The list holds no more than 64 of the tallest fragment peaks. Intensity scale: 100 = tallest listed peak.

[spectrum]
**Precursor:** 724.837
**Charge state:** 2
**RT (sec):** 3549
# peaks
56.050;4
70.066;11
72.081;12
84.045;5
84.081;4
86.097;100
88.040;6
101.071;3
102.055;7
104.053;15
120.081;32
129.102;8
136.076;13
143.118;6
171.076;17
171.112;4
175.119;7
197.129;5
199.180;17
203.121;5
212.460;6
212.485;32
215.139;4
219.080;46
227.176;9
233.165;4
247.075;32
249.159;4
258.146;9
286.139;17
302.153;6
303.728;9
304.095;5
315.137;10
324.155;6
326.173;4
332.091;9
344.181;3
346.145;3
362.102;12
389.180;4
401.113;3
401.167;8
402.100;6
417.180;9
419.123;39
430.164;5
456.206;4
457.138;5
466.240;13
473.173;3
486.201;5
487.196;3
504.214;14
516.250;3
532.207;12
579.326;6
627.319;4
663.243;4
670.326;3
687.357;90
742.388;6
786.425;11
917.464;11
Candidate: DMDGIMVPGGFGPR
Confidence in the match: very strong
Calculated mass: 1447.6588 Da | Matched intensity: 66% | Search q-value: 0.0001 | Species: Fructobacillus tropaeoli | Residues whose order the peaks leave open: D1-M2, P8-P13
Annotated peaks: 86.097 is immonium L/I, 687.357 is y7, 219.080 is a2, 419.123 is b4, 247.075 is b2, 120.081 is immonium F, 286.139 is internal DGI, 104.053 is immonium M, 504.214 is a5, 72.081 is immonium V, 532.207 is b5, 362.102 is b3, 917.464 is y9, 70.066 is immonium P, 786.425 is y8, 417.180 is internal MDGI, 175.119 is y1, 88.040 is a1, 302.153 is internal GIM, 143.118 is internal GI-CO, 304.095 is internal MDG, 197.129 is internal VP, 663.243 is b6, 171.112 is internal GI, 670.326 is y7-NH3, 401.113 is b4-H2O, 344.181 is y7^2

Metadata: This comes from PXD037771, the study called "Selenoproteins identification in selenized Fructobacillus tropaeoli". Sample source (organism): Fructobacillus tropaeoli. Recorded for this sample: strain: CRL 2034; material: cell-free extract; medium: MRSf; time: 24 h growth; extract: size-exclusion chromatography selenium peak fraction, trypsin digest. Protein digestion was performed with trypsin. Setup: Q Exactive HF, HCD.